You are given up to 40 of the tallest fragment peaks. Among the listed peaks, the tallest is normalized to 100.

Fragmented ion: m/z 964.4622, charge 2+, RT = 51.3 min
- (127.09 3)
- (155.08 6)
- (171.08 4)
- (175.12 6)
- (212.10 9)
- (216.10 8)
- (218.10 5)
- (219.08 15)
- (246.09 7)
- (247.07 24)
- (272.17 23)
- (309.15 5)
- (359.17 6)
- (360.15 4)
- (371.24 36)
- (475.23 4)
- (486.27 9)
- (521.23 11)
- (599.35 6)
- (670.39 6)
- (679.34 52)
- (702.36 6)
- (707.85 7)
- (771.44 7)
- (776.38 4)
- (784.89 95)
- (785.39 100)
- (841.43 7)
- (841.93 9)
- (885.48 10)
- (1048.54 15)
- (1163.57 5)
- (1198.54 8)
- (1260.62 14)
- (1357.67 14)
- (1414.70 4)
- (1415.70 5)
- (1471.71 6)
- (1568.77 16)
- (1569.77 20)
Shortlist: {"N[Deamidated]MLPGGPPDYNTALDVPR": "fairly high, 95%", "NMLPGGPPDYNTALDVPR picked at isotope +1": "very low, 5%"}
A deamidated peptide is hard to tell from a heavier isotope of the unmodified one.
Modifications: deamidation on N1
Monoisotopic mass: 1926.9146 Da
Share of listed intensity explained: 92%
Cleavages seen: 15 of 17
Observed mass: 1926.910 Da
Fragment annotation (first sequence): int(PG-CO) = 127.09, int(PG) = 155.08, y1 = 175.12, int(PGG) = 212.10, int(NT) = 216.10, a2 = 219.08, b2 = 247.07, y2 = 272.17, int(PGGP) = 309.15, b3 = 360.15, y3 = 371.24, y4 = 486.27, int(PGGPPD) = 521.23, y5 = 599.35, y12^2+ = 679.34, y13^2+ = 707.85, y7 = 771.44, y15^2+ = 784.89, y15^2+ M+1 = 785.39, y16^2+ = 841.43, y16^2+ M+1 = 841.93, y8 = 885.48, y9 = 1048.54, y10 = 1163.57, y11 = 1260.62, y12 = 1357.67, y13 = 1414.70, y13 M+1 = 1415.70, y14 = 1471.71, y15 = 1568.77, y15 M+1 = 1569.77

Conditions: The material is from Homo sapiens. Fragmented using HCD.